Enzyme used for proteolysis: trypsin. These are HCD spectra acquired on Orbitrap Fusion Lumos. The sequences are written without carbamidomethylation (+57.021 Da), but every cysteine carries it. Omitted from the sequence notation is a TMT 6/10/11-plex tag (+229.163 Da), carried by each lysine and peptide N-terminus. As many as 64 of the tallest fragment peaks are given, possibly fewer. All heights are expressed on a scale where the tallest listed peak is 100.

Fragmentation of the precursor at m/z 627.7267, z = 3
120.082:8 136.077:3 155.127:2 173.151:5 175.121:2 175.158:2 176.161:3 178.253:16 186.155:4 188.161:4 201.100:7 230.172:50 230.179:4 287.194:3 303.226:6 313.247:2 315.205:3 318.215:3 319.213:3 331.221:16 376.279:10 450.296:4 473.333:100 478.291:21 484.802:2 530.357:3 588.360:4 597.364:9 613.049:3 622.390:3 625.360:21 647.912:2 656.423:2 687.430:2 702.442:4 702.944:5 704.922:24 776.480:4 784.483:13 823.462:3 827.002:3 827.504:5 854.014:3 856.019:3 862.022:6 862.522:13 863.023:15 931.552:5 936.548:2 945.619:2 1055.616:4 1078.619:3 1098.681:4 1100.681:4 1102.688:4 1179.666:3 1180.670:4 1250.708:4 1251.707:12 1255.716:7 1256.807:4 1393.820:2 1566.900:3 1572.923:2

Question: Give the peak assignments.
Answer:
| m/z | ion |
|---|---|
| 376.279 | y1+ +K |
| 473.333 | y2+ +P |
| 588.360 | y3+ +D |
| 945.619 | y4+ +K |
| 1256.807 | y7+ +PTL |
| 702.442 | y8++ +F |
| 331.221 | b1+ +T |
| 478.291 | b2+ +F |
| 625.360 | b3+ +F |
| 823.462 | b5+ +PT |
| 936.548 | b6+ +L |
| 704.922 | b8++ +KD |
| 303.226 | a1+ |
| 450.296 | a2+ |
| 597.364 | a3+ |
| 687.430 | internal TLKD |
| 784.483 | internal PTLKD |
| 120.082 | Imm-F |
| 230.172 | tag ion |
| 702.944 | y8++ isotope |

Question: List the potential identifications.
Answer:
1) TFFPTLKDPK: 0.99

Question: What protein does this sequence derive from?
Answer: isochorismate synthase (Dhaf_0469, B8FTY7), residues 63 to 72.

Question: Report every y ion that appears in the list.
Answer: y1, y2, y3, y4, y7 and y8.

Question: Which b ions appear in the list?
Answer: b1, b2, b3, b5, b6 and b8.

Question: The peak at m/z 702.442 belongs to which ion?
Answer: m/z 702.442 is y8++: the last 8 residues (FPTLKDPK), charge 2+.